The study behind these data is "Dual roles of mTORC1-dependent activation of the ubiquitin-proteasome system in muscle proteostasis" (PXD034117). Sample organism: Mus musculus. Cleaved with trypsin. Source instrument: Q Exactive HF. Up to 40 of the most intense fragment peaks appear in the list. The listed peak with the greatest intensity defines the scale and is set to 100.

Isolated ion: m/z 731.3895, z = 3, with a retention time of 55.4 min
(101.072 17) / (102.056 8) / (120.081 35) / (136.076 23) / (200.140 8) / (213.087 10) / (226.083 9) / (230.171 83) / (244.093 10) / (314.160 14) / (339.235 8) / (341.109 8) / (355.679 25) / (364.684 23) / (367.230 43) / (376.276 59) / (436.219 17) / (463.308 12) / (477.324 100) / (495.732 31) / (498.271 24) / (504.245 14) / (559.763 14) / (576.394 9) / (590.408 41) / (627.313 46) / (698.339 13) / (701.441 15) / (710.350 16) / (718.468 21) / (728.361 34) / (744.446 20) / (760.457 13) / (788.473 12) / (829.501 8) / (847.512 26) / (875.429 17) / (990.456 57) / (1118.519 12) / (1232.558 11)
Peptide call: [TMT6plex]-HMETFDQNIEQITK[TMT6plex] [99%]
PTMs: a TMT 6/10/11-plex tag on the N-terminus and a TMT 6/10/11-plex tag on K14
Chemical formula: C90[13C]8H156N22[15N]2O30S
Precursor mass error: +5.4 ppm
Intensity explained: 83%
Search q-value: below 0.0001
Protein match: Dystrophin (Dmd, P11531)
Residues: 1682-1695
Organism: Mus musculus
Order not shown by the fragments: none
Annotated peaks: y1 at 376.276 | y2 at 477.324 | y3 at 590.408 | y4 at 718.468 | y5 at 847.512 | b1 at 367.230 | b2 at 498.271 | b3 at 627.313 | b3 2+ at 314.160 | b4 at 728.361 | b4 2+ at 364.684 | b5 at 875.429 | b6 at 990.456 | b6 2+ at 495.732 | b7 at 1118.519 | b7 2+ at 559.763 | b8 at 1232.558 | y4-NH3 at 701.441 | y5-H2O at 829.501 | b4-H2O at 710.350 | b4-H2O 2+ at 355.679 | a1 at 339.235 | internal DQ at 244.093 | immonium Q at 101.072 | immonium E at 102.056 | immonium F at 120.081 | intact tag at 230.171